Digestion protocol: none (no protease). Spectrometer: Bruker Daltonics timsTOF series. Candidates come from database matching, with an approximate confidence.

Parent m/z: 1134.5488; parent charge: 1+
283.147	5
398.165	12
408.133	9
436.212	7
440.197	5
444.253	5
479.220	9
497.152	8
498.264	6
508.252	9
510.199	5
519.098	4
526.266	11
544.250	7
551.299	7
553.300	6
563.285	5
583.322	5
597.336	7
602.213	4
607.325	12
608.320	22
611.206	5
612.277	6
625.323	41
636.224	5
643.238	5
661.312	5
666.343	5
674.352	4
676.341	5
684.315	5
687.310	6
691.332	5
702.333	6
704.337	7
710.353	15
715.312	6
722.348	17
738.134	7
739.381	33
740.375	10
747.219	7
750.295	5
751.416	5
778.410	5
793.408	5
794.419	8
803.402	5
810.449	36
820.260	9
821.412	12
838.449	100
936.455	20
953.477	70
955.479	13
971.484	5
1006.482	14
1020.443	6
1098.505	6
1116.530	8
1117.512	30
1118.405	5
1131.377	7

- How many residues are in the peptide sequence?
  Length: 9 residues.

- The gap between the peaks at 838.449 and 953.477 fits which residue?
  The distance between the peaks is 115.028, which fits the residue mass of aspartate (D), 115.027.

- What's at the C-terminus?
  Tyrosine, symbol Y.

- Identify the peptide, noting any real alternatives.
  KFYSVNVDY
Confidence: very high

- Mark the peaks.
  508.252 b4-18; 526.266 b4; 607.325 b5-18; 608.320 b5-17; 722.348 b6-17; 739.381 b6; 740.375 b6 isotope; 810.449 a7; 821.412 b7-17; 838.449 b7; 936.455 b8-17; 953.477 b8; 1116.530 prec-18; 1117.512 prec-17

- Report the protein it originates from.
  Cytochrome c oxidase subunit NDUFA4 (NDUFA4, O00483), residues 63 to 71.

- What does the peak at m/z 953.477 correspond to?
  At m/z 953.477 the ion is b8, which denotes the first 8 residues (KFYSVNVD), charge 1+.

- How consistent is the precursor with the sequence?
  The theoretical m/z is 1134.5466, which gives an error of +1.9 ppm.